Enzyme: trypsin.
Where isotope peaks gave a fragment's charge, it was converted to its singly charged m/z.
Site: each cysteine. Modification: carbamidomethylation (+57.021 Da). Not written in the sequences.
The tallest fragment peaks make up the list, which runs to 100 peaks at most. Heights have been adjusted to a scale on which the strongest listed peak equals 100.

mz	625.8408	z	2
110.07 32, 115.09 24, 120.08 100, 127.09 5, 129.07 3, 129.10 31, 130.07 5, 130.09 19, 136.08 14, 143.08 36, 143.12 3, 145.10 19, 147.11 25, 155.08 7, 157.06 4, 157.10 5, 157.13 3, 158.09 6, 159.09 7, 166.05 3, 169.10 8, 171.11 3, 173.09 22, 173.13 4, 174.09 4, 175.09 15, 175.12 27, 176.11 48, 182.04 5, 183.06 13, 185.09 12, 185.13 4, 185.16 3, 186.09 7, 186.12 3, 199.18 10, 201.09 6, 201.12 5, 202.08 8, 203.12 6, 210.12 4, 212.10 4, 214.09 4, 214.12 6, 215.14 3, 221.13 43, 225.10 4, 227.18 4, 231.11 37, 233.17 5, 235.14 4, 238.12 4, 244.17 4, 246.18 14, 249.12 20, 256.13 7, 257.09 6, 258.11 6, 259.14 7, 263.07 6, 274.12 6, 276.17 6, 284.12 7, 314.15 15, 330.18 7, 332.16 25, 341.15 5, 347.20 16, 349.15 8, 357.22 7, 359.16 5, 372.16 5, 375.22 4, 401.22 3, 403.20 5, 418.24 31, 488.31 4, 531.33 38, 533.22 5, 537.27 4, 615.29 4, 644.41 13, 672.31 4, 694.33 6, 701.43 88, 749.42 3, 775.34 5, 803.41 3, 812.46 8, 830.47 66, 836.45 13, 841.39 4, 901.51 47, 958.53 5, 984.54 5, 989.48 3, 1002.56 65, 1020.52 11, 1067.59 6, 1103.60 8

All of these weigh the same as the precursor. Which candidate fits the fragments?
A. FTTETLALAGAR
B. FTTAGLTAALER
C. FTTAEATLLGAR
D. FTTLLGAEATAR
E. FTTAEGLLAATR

E, peptide FTTAEGLLAATR. Matched b and y ions per candidate: 5 for A, 6 for B, 7 for C, 7 for D and 12 for E.

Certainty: near certain
Marked peaks: 115.09 [AA-CO internal] | 120.08 [imm. F] | 143.08 [AA internal] | 143.12 [GL-CO internal] | 145.10 [TA-CO internal] | 155.08 [TA-H2O internal] | 157.13 [LA-CO internal] | 158.09 [y1-NH3] | 171.11 [GL internal] | 173.09 [TA internal] | 175.12 [y1] | 185.13 [LA internal] | 199.18 [LL-CO internal] | 201.09 [AE internal] | 221.13 [a2] | 227.18 [LL internal] | 231.11 [b2-H2O] | 249.12 [b2] | 258.11 [AEG internal] | 259.14 [y2-NH3] | 276.17 [y2] | 330.18 [y3-NH3] | 332.16 [b3-H2O] | 347.20 [y3] | 359.16 [TAEG internal] | 401.22 [y4-NH3] | 403.20 [b4-H2O] | 418.24 [y4] | 531.33 [y5] | 644.41 [y6] | 701.43 [y7] | 812.46 [y8-H2O] | 830.47 [y8] | 901.51 [y9] | 984.54 [y10-H2O] | 1002.56 [y10] | 1103.60 [y11]